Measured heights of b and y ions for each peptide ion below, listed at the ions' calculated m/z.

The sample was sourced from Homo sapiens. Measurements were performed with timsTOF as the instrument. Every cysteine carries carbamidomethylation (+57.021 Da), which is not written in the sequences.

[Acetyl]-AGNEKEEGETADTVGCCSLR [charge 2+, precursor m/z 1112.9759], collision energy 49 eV
375.235	999	y3
535.266	631	y4
752.318	599	y6
800.342	252	b7
952.434	442	y8
1087.454	652	b10
1239.546	494	y11
1273.518	200	b12
1473.634	294	b14

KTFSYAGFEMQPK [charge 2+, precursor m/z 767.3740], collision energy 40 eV
244.166	749	y2
377.218	760	b3
503.265	204	y4
627.314	216	b5
632.307	659	y5
698.351	454	b6
755.372	375	b7
779.376	647	y6
836.397	999	y7
902.441	772	b8
907.434	693	y8
1031.483	454	b9
1070.498	534	y9
1157.530	454	y10
1162.524	227	b10
1290.582	363	b11
1304.598	601	y11
1387.635	590	b12
1405.646	340	y12

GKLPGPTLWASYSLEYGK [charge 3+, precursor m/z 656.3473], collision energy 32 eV
299.208	290	b3
348.682	241	y6^2
367.198	226	y3
396.261	170	b4
453.282	256	b5
473.729	302	y8^2
475.777	260	b9^2
496.240	336	y4
511.295	415	b10^2
550.335	98	b6
554.811	302	b11^2
602.288	588	y10^2
609.324	241	y5
636.343	294	b12^2
651.382	358	b7
679.859	302	b13^2
696.356	999	y6
757.880	656	y13^2
764.466	388	b8
786.391	162	y14^2
834.917	298	y15^2
859.420	320	y7
891.459	313	y16^2
946.452	475	y8
950.546	539	b9
1017.489	38	y9
1021.583	226	b10
1108.615	151	b11
1203.568	113	y10
1316.652	253	y11

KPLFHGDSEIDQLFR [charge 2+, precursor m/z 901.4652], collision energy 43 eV
226.155	596	b2
322.187	434	y2
339.239	565	b3
486.307	999	b4
563.330	340	y4
623.366	910	b5
678.357	413	y5
680.388	188	b6
791.441	272	y6
795.415	356	b7
882.447	565	b8
1007.516	324	y8
1011.489	157	b9
1122.543	350	y9
1124.573	115	b10
1179.564	63	y10
1239.600	162	b11
1316.623	183	y11
1463.691	324	y12
1480.743	220	b13
1576.775	366	y13

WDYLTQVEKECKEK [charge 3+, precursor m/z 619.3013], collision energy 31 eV
302.114	999	b2
525.268	280	y8^2
564.281	344	y4
589.298	799	y9^2
639.822	416	y10^2
693.324	384	y5
696.364	336	y11^2
777.895	879	y12^2
821.419	543	y6
835.409	823	y13^2
855.396	783	b13^2
950.461	551	y7
1049.530	352	y8
1177.588	168	y9

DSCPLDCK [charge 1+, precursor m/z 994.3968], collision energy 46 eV
307.143	749	y2
422.170	999	y3
632.307	425	y5
688.261	325	b6
792.338	949	y6
879.370	762	y7